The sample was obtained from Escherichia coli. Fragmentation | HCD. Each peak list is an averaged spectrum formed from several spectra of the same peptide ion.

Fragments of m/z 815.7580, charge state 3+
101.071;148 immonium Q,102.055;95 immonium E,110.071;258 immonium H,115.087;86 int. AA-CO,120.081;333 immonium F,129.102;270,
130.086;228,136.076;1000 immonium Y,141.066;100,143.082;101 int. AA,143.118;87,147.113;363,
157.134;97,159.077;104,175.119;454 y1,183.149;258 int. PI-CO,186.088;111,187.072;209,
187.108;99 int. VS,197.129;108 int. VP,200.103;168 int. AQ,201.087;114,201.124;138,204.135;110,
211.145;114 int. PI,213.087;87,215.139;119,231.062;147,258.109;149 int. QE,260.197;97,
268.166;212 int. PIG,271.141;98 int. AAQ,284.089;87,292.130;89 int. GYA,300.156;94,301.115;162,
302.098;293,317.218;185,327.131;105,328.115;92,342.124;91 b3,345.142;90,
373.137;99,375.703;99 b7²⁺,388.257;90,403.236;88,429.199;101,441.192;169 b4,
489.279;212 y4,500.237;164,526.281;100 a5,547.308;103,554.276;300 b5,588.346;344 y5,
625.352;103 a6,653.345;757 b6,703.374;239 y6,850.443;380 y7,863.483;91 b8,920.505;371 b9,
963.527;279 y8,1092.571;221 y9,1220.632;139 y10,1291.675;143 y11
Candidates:
1. HGM(+15.99)VIVPIGYAAQELFDVSQVR - 0.99
Monoisotopic mass: 2444.2522 Da | Backbone bonds with an ion: 16 of 21 | Protein: NAD(P)H dehydrogenase (quinone) (wrbA, P0A8G6) | Residues whose order the peaks leave open: H1-M3, Y10-A11, S19-V21